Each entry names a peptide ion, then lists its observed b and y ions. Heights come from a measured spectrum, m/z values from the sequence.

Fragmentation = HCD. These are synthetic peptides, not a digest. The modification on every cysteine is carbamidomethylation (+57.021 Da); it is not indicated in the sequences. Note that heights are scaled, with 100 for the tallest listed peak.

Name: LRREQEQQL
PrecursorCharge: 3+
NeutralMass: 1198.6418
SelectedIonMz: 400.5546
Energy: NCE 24
Mz: [132.1019, 342.2010, 406.7223, 470.7516, 517.2617, 534.7809]
i: [12, 5, 26, 100, 14, 70]
annotation: ["y_1", "b_5(2+)", "b_6(2+)", "b_7(2+)", "y_4", "b_8(2+)"]

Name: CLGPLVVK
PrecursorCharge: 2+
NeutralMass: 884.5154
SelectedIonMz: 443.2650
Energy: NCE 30
Mz: [147.1128, 246.1812, 274.1220, 278.1969, 306.7076, 331.1435, 345.2496, 363.2496, 428.1962, 458.3337, 541.2803, 555.3865, 612.4079, 640.3487, 725.4920, 739.4171]
i: [19, 24, 14, 4, 2, 10, 12, 1, 1, 4, 4, 14, 100, 4, 15, 1]
annotation: ["y_1", "y_2", "b_2", "y_5(2+)", "y_6(2+)", "b_3", "y_3", "y_7(2+)", "b_4", "y_4", "b_5", "y_5", "y_6", "b_6", "y_7", "b_7"]

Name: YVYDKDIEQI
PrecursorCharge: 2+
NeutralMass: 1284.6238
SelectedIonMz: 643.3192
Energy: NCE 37
Mz: [132.1019, 260.1605, 263.1390, 541.2293, 784.3512, 897.4352, 1023.4993]
i: [47, 20, 100, 11, 54, 14, 29]
annotation: ["y_1", "y_2", "b_2", "b_4", "b_6", "b_7", "y_8"]